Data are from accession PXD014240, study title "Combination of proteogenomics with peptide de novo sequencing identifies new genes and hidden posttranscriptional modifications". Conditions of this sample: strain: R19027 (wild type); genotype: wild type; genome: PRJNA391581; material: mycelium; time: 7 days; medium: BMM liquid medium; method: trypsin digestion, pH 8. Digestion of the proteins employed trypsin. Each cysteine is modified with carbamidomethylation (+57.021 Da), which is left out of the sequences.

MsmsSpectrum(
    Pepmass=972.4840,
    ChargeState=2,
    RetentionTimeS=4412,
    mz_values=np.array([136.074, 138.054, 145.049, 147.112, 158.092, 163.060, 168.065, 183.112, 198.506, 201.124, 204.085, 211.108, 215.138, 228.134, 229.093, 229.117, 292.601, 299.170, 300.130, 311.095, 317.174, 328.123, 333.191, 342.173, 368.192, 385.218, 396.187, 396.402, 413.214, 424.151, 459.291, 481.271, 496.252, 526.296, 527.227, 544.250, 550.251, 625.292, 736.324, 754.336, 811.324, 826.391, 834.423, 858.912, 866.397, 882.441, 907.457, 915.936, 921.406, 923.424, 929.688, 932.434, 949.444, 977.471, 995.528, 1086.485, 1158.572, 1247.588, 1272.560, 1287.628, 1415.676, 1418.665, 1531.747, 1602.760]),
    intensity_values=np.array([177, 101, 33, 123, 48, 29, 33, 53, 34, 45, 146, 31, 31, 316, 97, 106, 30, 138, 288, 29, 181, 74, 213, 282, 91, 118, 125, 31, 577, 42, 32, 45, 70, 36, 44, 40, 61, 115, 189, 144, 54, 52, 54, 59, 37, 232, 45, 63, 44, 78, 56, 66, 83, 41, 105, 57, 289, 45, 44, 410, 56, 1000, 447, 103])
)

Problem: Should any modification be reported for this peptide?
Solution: No modifications to list.

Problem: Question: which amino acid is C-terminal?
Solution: K, lysine.

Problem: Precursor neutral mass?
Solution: Using (m/z − 1.00728) × 2, the mass is 1942.953 Da.

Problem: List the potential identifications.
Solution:
* INNAIMEYIKEEYWK (99%)

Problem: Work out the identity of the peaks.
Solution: {"y10": 1418.665, "b4": 413.214, "y11": 1531.747, "y9": 1287.628, "b2": 228.134, "y8": 1158.572, "int(NNA)": 300.130, "b3": 342.173, "y6": 882.441, "y2": 333.191, "y5-18": 736.324, "imm. Y": 136.074, "y5": 754.336, "int(NAI)": 299.170, "b4-17": 396.187, "y1": 147.112, "a4": 385.218, "y4": 625.292, "y7": 995.528, "y12": 1602.760, "int(NN)": 229.093, "b8": 949.444, "y3": 496.252, "b8-17": 932.434, "y14^2": 915.936, "int(KEEY)": 550.251, "y13^2": 858.912, "int(MEY)": 424.151, "b5": 526.296, "b2-17": 211.108}